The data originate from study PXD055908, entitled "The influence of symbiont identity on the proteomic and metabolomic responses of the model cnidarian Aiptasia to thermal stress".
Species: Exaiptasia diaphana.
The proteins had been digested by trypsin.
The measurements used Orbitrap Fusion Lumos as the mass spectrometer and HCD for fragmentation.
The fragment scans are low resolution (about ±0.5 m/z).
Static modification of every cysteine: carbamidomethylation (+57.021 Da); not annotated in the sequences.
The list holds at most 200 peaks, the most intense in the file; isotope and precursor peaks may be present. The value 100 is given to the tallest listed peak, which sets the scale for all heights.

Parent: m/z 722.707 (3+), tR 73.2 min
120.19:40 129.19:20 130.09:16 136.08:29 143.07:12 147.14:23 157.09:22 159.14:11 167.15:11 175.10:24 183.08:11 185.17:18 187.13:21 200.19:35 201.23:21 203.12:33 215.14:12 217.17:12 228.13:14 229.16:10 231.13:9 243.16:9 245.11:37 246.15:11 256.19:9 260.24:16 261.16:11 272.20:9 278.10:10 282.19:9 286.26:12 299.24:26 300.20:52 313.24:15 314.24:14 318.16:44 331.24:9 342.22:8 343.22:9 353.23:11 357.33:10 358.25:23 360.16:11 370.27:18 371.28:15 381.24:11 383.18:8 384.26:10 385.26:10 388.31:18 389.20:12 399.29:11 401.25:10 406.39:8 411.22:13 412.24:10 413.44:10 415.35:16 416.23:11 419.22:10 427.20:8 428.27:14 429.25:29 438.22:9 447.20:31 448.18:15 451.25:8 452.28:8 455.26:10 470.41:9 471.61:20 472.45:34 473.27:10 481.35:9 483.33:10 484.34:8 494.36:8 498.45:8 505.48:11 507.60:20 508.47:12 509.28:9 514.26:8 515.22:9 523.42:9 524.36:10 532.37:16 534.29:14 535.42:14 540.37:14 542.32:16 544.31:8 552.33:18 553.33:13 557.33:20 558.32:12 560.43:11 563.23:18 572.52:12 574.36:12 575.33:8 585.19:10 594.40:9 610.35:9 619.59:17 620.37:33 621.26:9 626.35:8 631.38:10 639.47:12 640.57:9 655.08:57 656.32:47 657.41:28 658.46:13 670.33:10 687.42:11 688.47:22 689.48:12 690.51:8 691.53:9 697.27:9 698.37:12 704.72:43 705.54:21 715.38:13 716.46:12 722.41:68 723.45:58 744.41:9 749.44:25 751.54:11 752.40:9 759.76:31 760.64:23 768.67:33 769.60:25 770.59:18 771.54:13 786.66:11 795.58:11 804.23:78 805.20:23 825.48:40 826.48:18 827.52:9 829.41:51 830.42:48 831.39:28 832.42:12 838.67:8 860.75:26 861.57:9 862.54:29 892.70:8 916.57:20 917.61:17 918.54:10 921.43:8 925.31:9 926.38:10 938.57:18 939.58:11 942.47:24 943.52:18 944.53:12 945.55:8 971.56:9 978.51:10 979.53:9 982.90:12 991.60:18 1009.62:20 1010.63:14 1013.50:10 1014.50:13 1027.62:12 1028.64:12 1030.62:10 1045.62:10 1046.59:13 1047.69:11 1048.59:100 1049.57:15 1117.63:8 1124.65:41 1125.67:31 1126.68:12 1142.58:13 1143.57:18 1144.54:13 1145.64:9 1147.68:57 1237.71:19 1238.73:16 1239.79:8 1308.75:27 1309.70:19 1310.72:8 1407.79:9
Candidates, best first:
1. SDDELAQVAIDALHNSVGALK (99%)
Chemical formula: C92H152N26O34 | Monoisotopic mass: 2165.0964 Da | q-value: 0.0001 | Residues whose order the peaks leave open: S1-D2, S16-V17
Peak labels: 804.23 -> y_16^2 | 655.08 -> y_13^2 | 318.16 -> b_3 | 704.72 -> y_14^2 | 1124.65 -> y_11 | 825.48 -> y_8 | 203.12 -> b_2 | 768.67 -> y_15^2 | 1125.67 -> y_11 isotope | 447.20 -> b_4 | 1308.75 -> y_13 | 860.75 -> y_17^2 | 175.10 -> a_2 | 147.14 -> y_1 | 688.47 -> y_7 | 1009.62 -> y_10 | 129.19 -> y_1-H2O | 1237.71 -> y_12 | 1309.70 -> y_13 isotope | 826.48 -> y_8 isotope | 938.57 -> y_9 | 388.31 -> y_4 | 619.59 -> y_12^2 | 1238.73 -> y_12 isotope | 260.24 -> y_2 | 313.24 -> y_3-H2O | 574.36 -> y_6 | 689.48 -> y_7 isotope | 505.48 -> y_10^2 | 939.58 -> y_9 isotope | 631.38 -> b_6 | 925.31 -> y_18^2 | 331.24 -> y_3 | 1407.79 -> y_14